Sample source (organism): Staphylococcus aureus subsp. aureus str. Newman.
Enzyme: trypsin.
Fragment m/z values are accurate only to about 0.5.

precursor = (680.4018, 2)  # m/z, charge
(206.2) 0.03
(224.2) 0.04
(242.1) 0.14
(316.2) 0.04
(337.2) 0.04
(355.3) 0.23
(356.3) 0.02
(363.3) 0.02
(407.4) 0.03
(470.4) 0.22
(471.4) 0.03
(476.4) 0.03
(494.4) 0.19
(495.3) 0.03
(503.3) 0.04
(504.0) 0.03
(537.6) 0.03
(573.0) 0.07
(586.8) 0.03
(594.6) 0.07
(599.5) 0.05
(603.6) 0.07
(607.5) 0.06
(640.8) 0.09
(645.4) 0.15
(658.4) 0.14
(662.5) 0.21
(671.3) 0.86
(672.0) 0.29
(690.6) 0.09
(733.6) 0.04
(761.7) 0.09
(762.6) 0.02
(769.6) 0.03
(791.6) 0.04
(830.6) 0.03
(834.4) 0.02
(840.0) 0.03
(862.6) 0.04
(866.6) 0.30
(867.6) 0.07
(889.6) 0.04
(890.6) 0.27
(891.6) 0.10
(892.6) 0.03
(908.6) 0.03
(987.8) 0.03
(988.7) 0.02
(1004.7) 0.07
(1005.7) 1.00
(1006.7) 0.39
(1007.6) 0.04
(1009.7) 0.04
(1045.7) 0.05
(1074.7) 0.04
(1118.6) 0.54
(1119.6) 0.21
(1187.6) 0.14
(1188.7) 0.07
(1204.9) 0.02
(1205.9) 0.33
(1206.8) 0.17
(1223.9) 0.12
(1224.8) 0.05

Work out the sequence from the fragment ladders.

A precursor at m/z 680.4018 with charge 2+ means a neutral mass of 1358.789 Da.

Starting from water plus a proton (19.018), the y series reads from the C-terminus:
y? 242.1: +223.1 = residues not identified by this step
y? 355.3: +113.2 = L/I
y? 470.4: +115.1 = D
y? 599.5: +129.1 = E
y? 769.6: +170.1 = maybe A + V, or G + L/I; order not shown
y? 866.6: +97.0 = P
The whole peptide (MH+) lies 493.2 above the last y ion, matching residues not identified by this step

Here is the b series, read from the N-terminus and starting from a proton (1.007):
b? 494.4: +493.4 = residues not identified by this step
b? 690.6: +196.2 = maybe P + V; order not shown
b? 761.7: +71.1 = A
b? 890.6: +128.9 = E
b? 1005.7: +115.1 = D
b? 1118.6: +112.9 = L/I
b? 1205.9: +87.3 = S
From the last b ion to the whole peptide (MH+, less water): 135.9 = residues not identified by this step

b 690.6 plus y 769.6 differs from the neutral mass plus two protons by 99.4 = V

Reading, N- to C-terminus: [gap 493.4]PVAEDLS[gap 135.9] (unresolved stretches are given as masses). Leu and Ile weigh the same, so both are written L.

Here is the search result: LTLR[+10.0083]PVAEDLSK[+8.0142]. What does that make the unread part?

The gap of 493.4 is LTLR[+10.0083], calculated 493.325.
The gap of 135.9 is K[+8.0142], calculated 136.109.
Total: 1358.789 Da calculated, 1358.789 Da from the precursor.

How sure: confident, 99%
Labelled peaks: y2-H2O at 224.2 | y2 at 242.1 | y3 at 355.3 | y3 13C at 356.3 | y4 at 470.4 | y4 13C at 471.4 | b4-H2O at 476.4 | b4 at 494.4 | b4 13C at 495.3 | y5 at 599.5 | a6 at 662.5 | precursor-H2O^2 at 671.3 | b6 at 690.6 | a7 at 733.6 | b7 at 761.7 | b7 13C at 762.6 | y7 at 769.6 | y8 at 866.6 | y8 13C at 867.6 | b8 at 890.6 | b8 13C at 891.6 | b9 at 1005.7 | b9 13C at 1006.7 | b10 at 1118.6 | b10 13C at 1119.6 | b11-H2O at 1187.6 | b11 at 1205.9 | b11 13C at 1206.8